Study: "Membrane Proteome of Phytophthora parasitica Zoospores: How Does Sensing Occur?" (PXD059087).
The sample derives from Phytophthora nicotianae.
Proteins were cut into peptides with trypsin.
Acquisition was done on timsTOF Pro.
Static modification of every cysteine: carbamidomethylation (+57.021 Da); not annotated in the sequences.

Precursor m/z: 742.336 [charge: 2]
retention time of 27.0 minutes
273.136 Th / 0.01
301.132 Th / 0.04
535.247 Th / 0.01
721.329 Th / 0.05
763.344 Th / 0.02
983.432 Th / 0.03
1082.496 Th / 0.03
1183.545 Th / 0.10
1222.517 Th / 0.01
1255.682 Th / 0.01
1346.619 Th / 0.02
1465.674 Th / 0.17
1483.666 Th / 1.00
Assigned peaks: 535.247 -> y5, 721.329 -> y6, 983.432 -> y8, 1082.496 -> y9, 1183.545 -> y10, 1346.619 -> y11, 301.132 -> b2, 763.344 -> b6, 1222.517 -> b10, 273.136 -> a2, 1483.666 -> parent
Ranked matches:
1. HYTVFDWGTDSR [very high]
Chemical formula: C67H90N18O21 | Share of listed intensity explained: 88% | Cleavages seen: 7 of 11 | Precursor neutral mass: 1482.657 Da